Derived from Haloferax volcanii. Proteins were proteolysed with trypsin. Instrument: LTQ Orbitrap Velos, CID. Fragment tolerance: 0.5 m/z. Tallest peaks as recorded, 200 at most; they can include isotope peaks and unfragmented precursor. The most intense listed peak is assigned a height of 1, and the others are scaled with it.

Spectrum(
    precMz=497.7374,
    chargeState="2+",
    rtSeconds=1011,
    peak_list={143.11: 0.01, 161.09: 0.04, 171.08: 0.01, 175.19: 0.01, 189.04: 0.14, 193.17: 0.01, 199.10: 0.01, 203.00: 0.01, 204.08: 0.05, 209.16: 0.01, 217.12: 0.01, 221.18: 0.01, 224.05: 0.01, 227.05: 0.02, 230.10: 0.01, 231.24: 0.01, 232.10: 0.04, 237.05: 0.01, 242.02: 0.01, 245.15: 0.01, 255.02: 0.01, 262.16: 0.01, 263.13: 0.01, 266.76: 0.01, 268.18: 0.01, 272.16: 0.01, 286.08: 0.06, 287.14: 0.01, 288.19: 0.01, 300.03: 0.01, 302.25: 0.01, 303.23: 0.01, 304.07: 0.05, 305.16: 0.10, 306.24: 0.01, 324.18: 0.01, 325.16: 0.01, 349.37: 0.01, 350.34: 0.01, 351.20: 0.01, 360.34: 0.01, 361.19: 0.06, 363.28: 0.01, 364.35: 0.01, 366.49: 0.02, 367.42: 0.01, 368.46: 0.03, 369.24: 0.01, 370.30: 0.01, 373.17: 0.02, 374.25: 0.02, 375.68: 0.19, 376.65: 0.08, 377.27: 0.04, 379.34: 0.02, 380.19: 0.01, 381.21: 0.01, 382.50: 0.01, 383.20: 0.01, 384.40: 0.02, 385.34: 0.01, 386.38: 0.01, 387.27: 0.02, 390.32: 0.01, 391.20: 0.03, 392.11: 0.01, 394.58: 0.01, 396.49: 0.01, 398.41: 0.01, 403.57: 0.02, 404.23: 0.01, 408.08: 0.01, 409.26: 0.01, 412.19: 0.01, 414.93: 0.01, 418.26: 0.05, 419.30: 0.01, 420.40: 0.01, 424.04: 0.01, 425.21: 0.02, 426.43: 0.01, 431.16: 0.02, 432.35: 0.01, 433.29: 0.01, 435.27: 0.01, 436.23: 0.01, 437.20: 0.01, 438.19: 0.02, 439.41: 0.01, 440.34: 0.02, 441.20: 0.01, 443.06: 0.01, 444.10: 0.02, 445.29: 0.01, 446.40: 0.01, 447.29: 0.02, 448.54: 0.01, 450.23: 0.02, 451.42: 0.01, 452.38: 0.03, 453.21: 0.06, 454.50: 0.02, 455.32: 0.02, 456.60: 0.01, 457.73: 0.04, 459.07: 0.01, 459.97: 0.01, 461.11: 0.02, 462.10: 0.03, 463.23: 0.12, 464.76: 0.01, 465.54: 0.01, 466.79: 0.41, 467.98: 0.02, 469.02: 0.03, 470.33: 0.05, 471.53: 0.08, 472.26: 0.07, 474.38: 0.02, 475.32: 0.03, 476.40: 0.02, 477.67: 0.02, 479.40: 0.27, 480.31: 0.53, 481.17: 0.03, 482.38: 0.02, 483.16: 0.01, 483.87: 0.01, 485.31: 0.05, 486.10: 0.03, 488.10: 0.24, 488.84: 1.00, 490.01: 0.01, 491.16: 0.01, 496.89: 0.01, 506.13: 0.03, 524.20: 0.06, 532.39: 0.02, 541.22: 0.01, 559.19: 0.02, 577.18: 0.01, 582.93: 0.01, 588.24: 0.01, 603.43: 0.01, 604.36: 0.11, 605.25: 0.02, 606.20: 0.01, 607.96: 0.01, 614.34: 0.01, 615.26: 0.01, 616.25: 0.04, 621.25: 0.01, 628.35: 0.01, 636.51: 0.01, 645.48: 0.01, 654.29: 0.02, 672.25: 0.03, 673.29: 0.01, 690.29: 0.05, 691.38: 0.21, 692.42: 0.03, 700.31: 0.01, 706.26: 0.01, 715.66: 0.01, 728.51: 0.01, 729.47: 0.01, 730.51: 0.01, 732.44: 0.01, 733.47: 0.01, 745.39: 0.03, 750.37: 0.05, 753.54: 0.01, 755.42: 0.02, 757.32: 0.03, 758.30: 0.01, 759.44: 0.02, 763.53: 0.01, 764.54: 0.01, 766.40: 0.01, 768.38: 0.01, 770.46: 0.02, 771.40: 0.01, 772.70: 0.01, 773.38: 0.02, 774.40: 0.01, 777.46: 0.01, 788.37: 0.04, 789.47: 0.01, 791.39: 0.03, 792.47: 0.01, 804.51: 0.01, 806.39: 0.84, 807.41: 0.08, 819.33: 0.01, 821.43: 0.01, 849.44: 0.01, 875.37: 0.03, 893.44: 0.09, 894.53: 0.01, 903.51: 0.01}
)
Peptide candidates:
1. TSDSDALTGK - 99%
Elemental formula: C39H67N11O19 | Theoretical neutral mass: 993.4615 Da | Explained intensity: 47% | Bonds covered: 8 of 9 | Stretches of unproven order: G9-K10
What each peak is: 204.08: y2, 305.16: y3, 418.26: y4, 604.36: y6, 691.38: y7, 806.39: y8, 893.44: y9, 189.04: b2, 304.07: b3, 391.20: b4, 506.13: b5, 690.29: b7, 791.39: b8, 472.26: y5-NH3, 788.37: y8-H2O, 875.37: y9-H2O, 286.08: b3-H2O, 488.10: b5-H2O, 559.19: b6-H2O, 672.25: b7-H2O, 773.38: b8-H2O, 161.09: a2, 488.84: precursor-H2O++, 392.11: b4 13C, 419.30: y4 13C, 605.25: y6 13C, 673.29: b7-H2O 13C, 692.42: y7 13C, 774.40: b8-H2O 13C, 789.47: y8-H2O 13C, 792.47: b8 13C, 807.41: y8 13C, 894.53: y9 13C